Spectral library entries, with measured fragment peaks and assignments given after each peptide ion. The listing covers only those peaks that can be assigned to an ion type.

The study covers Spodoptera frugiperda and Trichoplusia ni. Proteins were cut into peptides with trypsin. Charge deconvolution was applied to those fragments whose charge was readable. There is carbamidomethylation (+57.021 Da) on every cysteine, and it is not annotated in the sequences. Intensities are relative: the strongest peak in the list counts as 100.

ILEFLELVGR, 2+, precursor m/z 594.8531
120.081: 4 [F immonium]
158.092: 1 [y1-NH3]
175.119: 2 [y1]
199.181: 42 [a2]
215.139: 3 [internal-LE-CO]
227.175: 23 [b2]
232.140: 16 [y2]
233.165: 1 [internal-FL-CO]
243.134: 9 [internal-LE]
249.125: 1 [internal-EF-CO]
261.161: 1 [internal-FL]
277.120: 1 [internal-EF]
331.210: 5 [y3]
356.219: 10 [b3]
390.202: 7 [internal-LEF]
444.294: 12 [y4]
503.283: 2 [b4]
573.336: 25 [y5]
686.421: 31 [y6]
833.489: 54 [y7]
944.529: 7 [y8-H2O]
962.531: 100 [y8]
1075.615: 28 [y9]
Match probability: 99%

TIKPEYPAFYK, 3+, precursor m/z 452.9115
120.081: 14 [F immonium]
129.102: 37 [y1-H2O]
130.087: 8 [y1-NH3]
136.076: 62 [Y immonium]
141.103: 6 [internal-PA-CO]
147.113: 19 [y1]
169.097: 16 [internal-PA]
187.144: 44 [a2]
199.107: 3 [internal-PE-CO]
215.140: 7 [b2]
219.112: 5 [internal-AF]
226.154: 5 [internal-KP]
227.103: 10 [internal-PE]
292.165: 3 [y2-H2O]
310.176: 26 [y2]
316.166: 25 [internal-PAF]
337.188: 4 [internal-KPE-H2O]
355.198: 11 [internal-KPE]
390.166: 12 [internal-PEY]
457.245: 23 [y3]
518.262: 15 [internal-KPEY]
528.282: 34 [y4]
551.317: 3 [b5-H2O]
569.331: 22 [b5]
625.335: 100 [y5]
714.379: 3 [b6-H2O]
732.392: 10 [b6]
788.393: 5 [y6]
1014.498: 24 [y8]
1142.587: 8 [y9]
Match probability: 99%